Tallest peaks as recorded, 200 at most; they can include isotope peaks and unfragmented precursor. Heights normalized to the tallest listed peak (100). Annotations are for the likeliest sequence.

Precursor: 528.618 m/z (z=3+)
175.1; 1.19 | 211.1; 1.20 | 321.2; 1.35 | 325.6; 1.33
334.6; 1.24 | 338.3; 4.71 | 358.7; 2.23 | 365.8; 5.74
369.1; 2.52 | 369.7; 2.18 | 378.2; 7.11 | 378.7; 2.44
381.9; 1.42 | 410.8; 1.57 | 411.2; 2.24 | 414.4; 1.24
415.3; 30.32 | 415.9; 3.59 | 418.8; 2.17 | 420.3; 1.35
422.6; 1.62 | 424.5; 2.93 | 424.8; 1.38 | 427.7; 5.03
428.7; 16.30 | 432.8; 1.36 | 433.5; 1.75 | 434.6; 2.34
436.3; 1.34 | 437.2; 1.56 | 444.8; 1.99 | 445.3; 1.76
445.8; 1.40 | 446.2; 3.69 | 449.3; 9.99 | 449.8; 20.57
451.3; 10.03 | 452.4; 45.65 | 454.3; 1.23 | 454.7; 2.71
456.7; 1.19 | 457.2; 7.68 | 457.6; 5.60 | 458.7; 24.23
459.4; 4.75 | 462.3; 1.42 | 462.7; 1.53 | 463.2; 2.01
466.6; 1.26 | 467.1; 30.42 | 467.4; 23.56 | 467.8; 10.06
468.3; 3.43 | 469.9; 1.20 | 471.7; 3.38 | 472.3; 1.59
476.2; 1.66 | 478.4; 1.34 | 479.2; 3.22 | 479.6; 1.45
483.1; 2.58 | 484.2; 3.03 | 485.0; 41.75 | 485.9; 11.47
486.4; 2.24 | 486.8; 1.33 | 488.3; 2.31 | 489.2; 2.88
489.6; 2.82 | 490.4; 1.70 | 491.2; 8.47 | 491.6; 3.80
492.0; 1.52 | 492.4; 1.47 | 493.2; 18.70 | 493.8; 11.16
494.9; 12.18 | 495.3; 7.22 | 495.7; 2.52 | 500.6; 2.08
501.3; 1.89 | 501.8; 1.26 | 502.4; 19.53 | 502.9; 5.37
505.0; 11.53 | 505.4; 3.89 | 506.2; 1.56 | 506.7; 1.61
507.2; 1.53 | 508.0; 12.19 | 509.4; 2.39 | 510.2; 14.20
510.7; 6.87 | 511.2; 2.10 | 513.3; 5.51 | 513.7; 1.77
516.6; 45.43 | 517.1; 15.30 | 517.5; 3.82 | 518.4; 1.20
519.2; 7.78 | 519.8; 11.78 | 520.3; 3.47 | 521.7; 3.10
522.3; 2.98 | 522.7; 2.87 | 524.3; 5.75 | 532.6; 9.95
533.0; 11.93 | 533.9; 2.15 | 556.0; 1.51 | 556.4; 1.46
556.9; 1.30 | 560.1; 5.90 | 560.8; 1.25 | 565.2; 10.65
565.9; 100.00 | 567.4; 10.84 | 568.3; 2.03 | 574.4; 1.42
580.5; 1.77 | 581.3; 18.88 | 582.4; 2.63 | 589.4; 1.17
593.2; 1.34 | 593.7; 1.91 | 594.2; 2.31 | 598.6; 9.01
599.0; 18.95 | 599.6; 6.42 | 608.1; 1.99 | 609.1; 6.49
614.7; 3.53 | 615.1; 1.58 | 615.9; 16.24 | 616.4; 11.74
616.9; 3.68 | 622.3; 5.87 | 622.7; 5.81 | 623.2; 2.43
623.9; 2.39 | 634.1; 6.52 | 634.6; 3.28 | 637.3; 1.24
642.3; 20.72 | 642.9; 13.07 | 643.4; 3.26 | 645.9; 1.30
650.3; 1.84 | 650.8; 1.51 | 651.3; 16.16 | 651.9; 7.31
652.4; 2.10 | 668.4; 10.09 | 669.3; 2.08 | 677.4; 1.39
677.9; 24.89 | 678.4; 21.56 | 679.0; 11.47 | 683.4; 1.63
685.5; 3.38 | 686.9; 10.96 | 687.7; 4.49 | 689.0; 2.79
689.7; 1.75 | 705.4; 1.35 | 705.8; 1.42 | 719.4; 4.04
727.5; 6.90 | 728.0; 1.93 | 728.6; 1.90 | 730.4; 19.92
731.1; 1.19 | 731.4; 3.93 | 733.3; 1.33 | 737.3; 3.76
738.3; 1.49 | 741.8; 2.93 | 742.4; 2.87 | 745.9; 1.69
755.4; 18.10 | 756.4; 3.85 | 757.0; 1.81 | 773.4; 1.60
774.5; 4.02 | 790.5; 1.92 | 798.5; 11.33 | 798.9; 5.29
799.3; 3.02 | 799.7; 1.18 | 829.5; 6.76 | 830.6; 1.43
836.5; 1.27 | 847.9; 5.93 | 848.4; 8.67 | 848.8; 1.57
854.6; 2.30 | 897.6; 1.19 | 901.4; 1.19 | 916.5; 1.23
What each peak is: 338.3 is y2 +YR, 524.3 is y4 +SV, 581.3 is y5 +G, 668.4 is y6 +S, 755.4 is y7 +S, 854.6 is y8 +V, 567.4 is b2 +(tmtpro)-YV, 730.4 is b3 +Y, 829.5 is b4 +V, 415.3 is b4²⁺, 458.7 is b5²⁺ +S, 502.4 is b6²⁺ +S, 449.8 is b5-H2O²⁺, 568.3 is b2 M+1, 582.4 is y5 M+1, 669.3 is y6 M+1, 756.4 is y7 M+1, 830.6 is b4 M+1
Putative IDs:
  (tmtpro)-YVYVSSGSVYR (prob. 90%)
Formula: C67[13C]7H111N15[15N]2O21
Theoretical neutral mass: 1582.8316 Da
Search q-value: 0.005
Protein match: Putative reductase (KY5_2208, A0A291Q6T4)
Protein positions: 90-100

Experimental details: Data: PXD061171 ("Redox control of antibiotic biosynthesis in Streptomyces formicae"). Sampled organism(s): Streptomyces formicae. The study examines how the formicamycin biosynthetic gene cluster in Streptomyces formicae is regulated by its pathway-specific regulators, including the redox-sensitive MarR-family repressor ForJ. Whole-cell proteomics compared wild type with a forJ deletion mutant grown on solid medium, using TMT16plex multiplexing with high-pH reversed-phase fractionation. Experimental condition: material: whole-cell biomass; medium: SFM agar; time: 5 days growth. The sample was digested using trypsin. Acquisition: CID on Orbitrap Eclipse. Fragment m/z values are accurate only to about 0.5.